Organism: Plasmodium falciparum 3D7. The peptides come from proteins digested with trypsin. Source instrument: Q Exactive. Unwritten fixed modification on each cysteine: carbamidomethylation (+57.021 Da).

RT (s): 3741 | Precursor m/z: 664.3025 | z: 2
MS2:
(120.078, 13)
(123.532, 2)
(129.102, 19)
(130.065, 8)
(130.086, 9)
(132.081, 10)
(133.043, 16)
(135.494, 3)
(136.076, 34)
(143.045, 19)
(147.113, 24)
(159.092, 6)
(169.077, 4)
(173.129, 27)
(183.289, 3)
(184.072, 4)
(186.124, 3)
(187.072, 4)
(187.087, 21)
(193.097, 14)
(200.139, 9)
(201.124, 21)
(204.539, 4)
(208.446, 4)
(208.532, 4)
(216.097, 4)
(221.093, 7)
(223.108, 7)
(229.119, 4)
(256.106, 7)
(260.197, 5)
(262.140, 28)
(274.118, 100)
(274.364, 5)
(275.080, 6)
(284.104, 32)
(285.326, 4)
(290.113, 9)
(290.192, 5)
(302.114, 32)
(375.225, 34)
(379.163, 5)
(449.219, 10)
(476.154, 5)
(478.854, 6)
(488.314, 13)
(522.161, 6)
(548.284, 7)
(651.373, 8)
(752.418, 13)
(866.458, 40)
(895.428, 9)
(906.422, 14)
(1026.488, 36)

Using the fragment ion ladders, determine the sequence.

The precursor's neutral mass is 1326.590 Da, given m/z 664.3025 and charge 2+.

y ions read from the C-terminal end; the starting point is water plus a proton (19.018):
y1 147.113: +128.095 = K
y2 262.140: +115.027 = D
y3 375.225: +113.085 = L/I
y4 488.314: +113.089 = L/I
y5 651.373: +163.059 = Y
y6 752.418: +101.045 = T
y7 866.458: +114.040 = N
y8 1026.488: +160.030 = C(+57.02)
Mass difference, last y ion to MH+: 301.11 = a gap, perhaps D + W

Result: (301.11 Da)CNTYLLDK, incomplete where a mass is shown. L is written for L/I.

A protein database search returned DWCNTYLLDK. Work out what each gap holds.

The gap of 301.11 is DW, calculated 301.106.
Its calculated mass is 1326.591 Da, and the precursor gives 1326.590.

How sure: very high, 99%
Fragment annotation: 147.113 is y_1, 262.140 is y_2, 375.225 is y_3, 488.314 is y_4, 651.373 is y_5, 752.418 is y_6, 866.458 is y_7, 1026.488 is y_8, 302.114 is b_2, 129.102 is y_1-18, 130.086 is y_1-17, 284.104 is b_2-18, 274.118 is a_2, 201.124 is internal LD-28, 216.097 is internal NT, 229.119 is internal LD, 275.080 is internal CN, 379.163 is internal NTY, 133.043 is immonium C(cam), 136.076 is immonium Y, 159.092 is immonium W